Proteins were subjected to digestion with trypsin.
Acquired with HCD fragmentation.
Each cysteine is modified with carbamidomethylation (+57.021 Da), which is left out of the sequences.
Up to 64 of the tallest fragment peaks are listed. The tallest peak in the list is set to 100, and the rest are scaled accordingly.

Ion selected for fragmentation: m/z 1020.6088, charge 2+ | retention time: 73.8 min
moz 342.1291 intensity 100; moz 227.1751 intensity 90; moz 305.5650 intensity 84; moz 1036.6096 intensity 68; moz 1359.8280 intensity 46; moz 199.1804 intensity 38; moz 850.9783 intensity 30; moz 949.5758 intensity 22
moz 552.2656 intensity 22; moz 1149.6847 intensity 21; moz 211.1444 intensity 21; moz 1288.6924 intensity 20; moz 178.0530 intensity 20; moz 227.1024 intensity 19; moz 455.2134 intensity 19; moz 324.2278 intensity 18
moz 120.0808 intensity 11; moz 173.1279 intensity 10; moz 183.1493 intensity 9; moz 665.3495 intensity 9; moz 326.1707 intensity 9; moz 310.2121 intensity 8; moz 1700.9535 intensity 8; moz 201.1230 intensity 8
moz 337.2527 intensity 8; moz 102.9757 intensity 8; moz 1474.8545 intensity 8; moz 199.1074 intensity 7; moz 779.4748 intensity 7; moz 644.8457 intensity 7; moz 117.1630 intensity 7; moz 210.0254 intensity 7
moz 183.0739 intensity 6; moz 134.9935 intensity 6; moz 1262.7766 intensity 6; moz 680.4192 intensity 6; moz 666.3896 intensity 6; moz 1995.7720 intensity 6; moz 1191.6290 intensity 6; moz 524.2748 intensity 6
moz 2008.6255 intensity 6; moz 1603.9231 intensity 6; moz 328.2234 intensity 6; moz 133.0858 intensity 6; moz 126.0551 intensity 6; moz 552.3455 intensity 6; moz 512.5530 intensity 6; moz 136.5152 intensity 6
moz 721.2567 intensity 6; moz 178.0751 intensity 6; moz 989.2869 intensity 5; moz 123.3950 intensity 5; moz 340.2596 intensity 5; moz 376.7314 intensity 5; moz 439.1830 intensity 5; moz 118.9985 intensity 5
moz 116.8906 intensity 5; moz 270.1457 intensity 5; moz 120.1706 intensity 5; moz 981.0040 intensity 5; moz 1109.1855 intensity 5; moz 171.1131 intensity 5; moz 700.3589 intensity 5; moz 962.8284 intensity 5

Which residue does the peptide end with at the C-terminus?
K, that is, lysine.

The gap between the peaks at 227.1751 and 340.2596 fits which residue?
The difference is 113.0845, which corresponds to leucine or isoleucine (L/I), residue mass 113.0841.

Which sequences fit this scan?
LLLPEDPLISGLLNSQALK[+6.0201] [firm]

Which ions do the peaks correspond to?
int. PED at 342.13; b2 at 227.18; y10 at 1036.61; y13 at 1359.83; a2 at 199.18; y16++ at 850.98; y9 at 949.58; int. PEDPL at 552.27; y11 at 1149.68; int. LP at 211.14; int. PE at 227.10; int. LPED at 455.21; int. LLP at 324.23; int. IS-CO at 173.13; int. LP-CO at 183.15; int. PEDPLI at 665.35; int. DPL at 326.17; y16 at 1700.95; int. IS at 201.12; y3 at 337.25; y14 at 1474.85; int. PE-CO at 199.11; y7 at 779.47; y12 at 1262.78; y13++ at 680.42; y6 at 666.39; y5 at 552.35; b3 at 340.26; int. PEDP at 439.18; int. GL at 171.11

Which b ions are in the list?
b2 and b3.

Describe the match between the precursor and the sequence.
Against the calculated m/z of 1020.6060, the error is +2.8 ppm.

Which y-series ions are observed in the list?
y3, y5, y6, y7, y9, y10, y11, y12, y13, y14 and y16.

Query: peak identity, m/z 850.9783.
Identity of m/z 850.9783: y16++ - the last 16 residues (PEDPLISGLLNSQALK), charge 2+.